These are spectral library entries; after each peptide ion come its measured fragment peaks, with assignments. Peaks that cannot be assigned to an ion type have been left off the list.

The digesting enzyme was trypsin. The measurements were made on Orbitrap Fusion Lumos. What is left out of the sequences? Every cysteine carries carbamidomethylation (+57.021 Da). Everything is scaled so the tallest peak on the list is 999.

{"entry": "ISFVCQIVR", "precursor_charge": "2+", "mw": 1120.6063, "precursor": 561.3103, "moz": [1008.527, 990.517, 921.495, 774.427, 675.359, 658.335, 515.328, 501.249, 498.302, 461.251, 402.182, 387.269, 348.191, 338.184, 334.176, 330.181, 289.096, 274.186, 260.106, 257.160, 247.143, 235.108, 219.149, 207.113, 201.123, 183.112, 175.119, 173.128, 158.091, 133.042, 120.081], "I": [914, 112, 660, 774, 999, 45, 160, 23, 17, 16, 28, 60, 43, 45, 22, 225, 35, 77, 24, 16, 37, 82, 182, 104, 170, 43, 131, 188, 12, 19, 487], "assignment": ["y8", "y8-18", "y7", "y6", "y5", "y5-17", "y4", "internal VCQI", "y4-17", "y7(2+)", "internal CQI", "y3", "b3", "y5(2+)", "internal SFV", "b3-18", "internal CQ", "y2", "internal VC", "y2-17", "internal FV", "internal SF", "internal FV-28", "internal SF-28", "b2", "b2-18", "y1", "a2", "y1-17", "immonium C(cam)", "immonium F"]}
Match confidence: 99%

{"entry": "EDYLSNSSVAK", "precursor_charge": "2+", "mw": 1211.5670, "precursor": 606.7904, "moz": [968.494, 805.440, 787.422, 692.355, 675.328, 674.348, 588.306, 503.213, 491.279, 475.753, 408.138, 404.248, 390.128, 317.219, 303.169, 279.097, 277.154, 251.103, 249.160, 245.076, 227.066, 218.150, 217.082, 202.082, 201.123, 200.139, 147.113, 136.075, 130.086, 129.102, 102.054], "I": [87, 340, 49, 999, 64, 41, 38, 21, 82, 16, 102, 75, 85, 53, 56, 32, 29, 48, 98, 300, 120, 133, 78, 31, 21, 19, 73, 599, 38, 46, 33], "assignment": ["y9", "y8", "y8-18", "y7", "y7-17", "y7-18", "y6-17", "b4-18", "y5", "y9-18(2+)", "b3", "y4", "b3-18", "y3", "y6(2+)", "internal DY", "internal YL", "internal DY-28", "internal YL-28", "b2", "b2-18", "y2", "a2", "internal SN", "y2-17", "y2-18", "y1", "immonium Y", "y1-17", "y1-18", "a1"]}
Match confidence: 99%